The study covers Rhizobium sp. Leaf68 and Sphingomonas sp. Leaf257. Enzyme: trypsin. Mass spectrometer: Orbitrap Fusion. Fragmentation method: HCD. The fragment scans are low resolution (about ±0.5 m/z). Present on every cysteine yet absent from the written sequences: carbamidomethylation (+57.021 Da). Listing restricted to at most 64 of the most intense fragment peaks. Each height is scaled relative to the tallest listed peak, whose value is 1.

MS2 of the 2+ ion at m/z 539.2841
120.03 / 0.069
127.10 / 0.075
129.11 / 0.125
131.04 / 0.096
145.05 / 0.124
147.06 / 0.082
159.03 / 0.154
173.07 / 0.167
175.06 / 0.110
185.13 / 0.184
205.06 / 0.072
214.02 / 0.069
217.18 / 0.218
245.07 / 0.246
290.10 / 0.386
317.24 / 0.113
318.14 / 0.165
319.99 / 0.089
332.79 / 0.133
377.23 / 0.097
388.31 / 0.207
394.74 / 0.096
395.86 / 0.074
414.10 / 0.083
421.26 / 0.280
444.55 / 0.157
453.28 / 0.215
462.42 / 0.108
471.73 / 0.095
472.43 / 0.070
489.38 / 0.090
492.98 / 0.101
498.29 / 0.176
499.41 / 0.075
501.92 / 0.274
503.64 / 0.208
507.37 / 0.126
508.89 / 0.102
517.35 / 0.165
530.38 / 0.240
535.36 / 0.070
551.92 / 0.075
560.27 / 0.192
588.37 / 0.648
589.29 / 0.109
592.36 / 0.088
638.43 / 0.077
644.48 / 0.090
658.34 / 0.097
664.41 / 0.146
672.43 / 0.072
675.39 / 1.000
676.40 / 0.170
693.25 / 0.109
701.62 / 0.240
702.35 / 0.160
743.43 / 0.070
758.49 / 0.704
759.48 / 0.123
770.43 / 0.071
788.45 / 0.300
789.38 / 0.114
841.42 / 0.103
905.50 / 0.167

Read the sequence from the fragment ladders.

The 2+ precursor ion, m/z 539.2841, has neutral mass 1076.554 Da.

In the y series, reading runs from the C-terminus and begins at water plus a proton (19.018):
y1 147.06: +128.04 = K/Q
y3 317.24: +170.18 = maybe A + V, or G + L/I; order not shown
y4 388.31: +71.07 = A
y5 517.35: +129.04 = E
y6 588.37: +71.02 = A
y8 758.49: +170.12 = maybe A + V, or G + L/I; order not shown
y9 905.50: +147.01 = tentatively F, or M(+15.99)
Step from the final y ion to the whole peptide (MH+): 172.06 = maybe A + T, or D + G; order not shown

b ions in order from the N-terminus, measured from a proton (1.007):
b2 173.07: +172.06 = maybe A + T, or D + G; order not shown
b4 377.23: +204.16 = maybe F + G, or G + M(+15.99); order not shown

Joining the ladders at b 377.23 and y 758.49: 57.15 = G
Joining the ladders at b 377.23 and y 588.37: 112.97 = L/I

These steps get as far as {172.06}{147.01}GLAEA{170.18}(K/Q), leaving the gaps open. L = Leu or Ile.

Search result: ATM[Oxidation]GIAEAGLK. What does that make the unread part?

- AT: calculated 172.085, observed 172.06
- M[Oxidation]: calculated 147.035, observed 147.01
- GL: calculated 170.106, observed 170.18
The peptide's calculated mass is 1076.554 Da.

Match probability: 0.99
Ions assigned:
m/z 129.11: y1-H2O
m/z 145.05: a2
m/z 147.06: y1
m/z 173.07: b2
m/z 317.24: y3
m/z 377.23: b4
m/z 388.31: y4
m/z 453.28: y9(2+)
m/z 517.35: y5
m/z 530.38: p-H2O(2+)
m/z 588.37: y6
m/z 589.29: y6 M+1
m/z 672.43: b7-H2O
m/z 743.43: b8-H2O
m/z 758.49: y8
m/z 759.48: y8 M+1
m/z 905.50: y9